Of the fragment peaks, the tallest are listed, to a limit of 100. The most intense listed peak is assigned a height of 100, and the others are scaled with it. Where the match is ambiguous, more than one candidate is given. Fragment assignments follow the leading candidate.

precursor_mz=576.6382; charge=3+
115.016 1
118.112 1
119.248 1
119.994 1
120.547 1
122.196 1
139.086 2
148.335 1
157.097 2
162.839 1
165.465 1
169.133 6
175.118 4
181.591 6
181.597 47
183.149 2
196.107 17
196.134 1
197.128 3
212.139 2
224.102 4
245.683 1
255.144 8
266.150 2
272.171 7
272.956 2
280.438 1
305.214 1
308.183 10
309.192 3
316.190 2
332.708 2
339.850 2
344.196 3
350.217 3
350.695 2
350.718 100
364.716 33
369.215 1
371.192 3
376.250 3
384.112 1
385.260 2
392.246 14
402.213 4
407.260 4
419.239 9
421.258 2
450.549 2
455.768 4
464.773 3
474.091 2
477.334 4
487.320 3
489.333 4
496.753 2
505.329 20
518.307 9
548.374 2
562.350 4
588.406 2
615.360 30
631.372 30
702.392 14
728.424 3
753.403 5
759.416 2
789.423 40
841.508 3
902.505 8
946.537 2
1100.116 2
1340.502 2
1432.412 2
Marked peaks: y1 +R (175.118), y2 +P (272.171), y3 +F (419.239), y4 +V (518.307), y5 +P (615.360), y5(2+) (308.183), y6 +S (702.392), y7 +S (789.423), y8 +L (902.505), b1 +[+304.2071]-S (392.246), b2 +L (505.329), b3 +G (562.350), y2-NH3 (255.144), y3-NH3 (402.213), b2-H2O (487.320), b4-H3PO4 (631.372), b5-H3PO4 (728.424), b6-H3PO4 (841.508), a2 (477.334), internal-PV-CO (169.133), internal-PV (197.128), internal-PVF (344.196), internal-SSPV (371.192), intact tag (305.214)
Putative IDs:
- [+304.2071]-SLGS[+79.9663]PLSSPVFPR [very strong]
Mods: a TMTpro tag on the N-terminus and phosphorylation on S4 | Chemical formula: C69[13C]7H124N17[15N]2O24P | Theoretical neutral mass: 1726.8980 Da | Intensity explained: 45% | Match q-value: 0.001 | Protein: Desmin (Des, P31001) | Peptide ends: one end was not made by the enzyme

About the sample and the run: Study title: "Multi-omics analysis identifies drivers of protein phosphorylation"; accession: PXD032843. The sample under study is from Mus musculus. Recorded for this sample: strain: Collaborative Cross strains (mixed in multiplex); material: heart; treatment: fasted 6 hours; extract: Fe-NTA phosphopeptide enrichment; multiplexed samples: male and female mice of 58 Collaborative Cross strains plus pooled reference. Digestion was done with trypsin. The fragments were produced by HCD.